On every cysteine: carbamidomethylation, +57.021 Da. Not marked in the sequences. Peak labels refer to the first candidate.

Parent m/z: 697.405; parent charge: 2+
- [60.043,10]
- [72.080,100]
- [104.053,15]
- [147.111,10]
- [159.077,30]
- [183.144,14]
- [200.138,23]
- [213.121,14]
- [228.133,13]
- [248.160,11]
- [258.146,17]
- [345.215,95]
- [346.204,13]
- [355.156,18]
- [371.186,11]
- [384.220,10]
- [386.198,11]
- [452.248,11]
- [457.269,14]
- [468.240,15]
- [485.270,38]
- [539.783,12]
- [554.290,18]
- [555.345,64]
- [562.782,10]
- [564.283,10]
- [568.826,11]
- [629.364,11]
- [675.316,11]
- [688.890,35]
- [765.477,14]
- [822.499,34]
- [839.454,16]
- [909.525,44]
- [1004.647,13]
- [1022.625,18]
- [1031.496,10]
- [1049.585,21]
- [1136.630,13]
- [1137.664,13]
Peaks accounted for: imm. S at 60.043 | imm. V at 72.080 | y_1 at 147.111 | b_2 at 159.077 | internal NL-CO at 200.138 | internal NL at 228.133 | y_2 at 248.160 | b_3 at 258.146 | y_3 at 345.215 | b_4-NH3 at 355.156 | internal GVNL at 384.220 | b_5-NH3 at 468.240 | b_5 at 485.270 | b_6-H2O at 554.290 | y_5 at 555.345 | y_11++ at 568.826 | precursor-NH3++ at 688.890 | y_7 at 765.477 | y_8 at 822.499 | b_9 at 839.454 | y_9 at 909.525 | y_10 at 1022.625 | b_11 at 1049.585
Hits:
* TGVNLSGPIPLPTK: 99%
Modified residues: none | Calculated mass: 1392.7977 Da | Share of listed intensity explained: 76% | Bonds covered: 10 of 13 | Protein: Small ribosomal subunit protein uS10 (rps10P, I3R1H4) | Location: 30-43 | Order not fixed by the main ion series: T1-G2, P8-I9, P10-L11

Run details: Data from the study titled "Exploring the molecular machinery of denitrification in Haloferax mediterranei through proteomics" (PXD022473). Sample species: Haloferax mediterranei ATCC 33500. Recorded for this sample: strain: R-4 (ATCC 33500); material: membrane fraction (detergent micelles); genotype: wild type; treatment: anaerobic with 50 mM nitrate (denitrifying); time: 6 days anaerobic incubation; medium: 20% salt water with 0.5% yeast extract; extract: Triton X-100 solubilised membrane proteins; method: reversed-phase peptide LC, positive ESI QTOF, Auto MS/MS. The digestion used trypsin. The method of fragmentation was CID.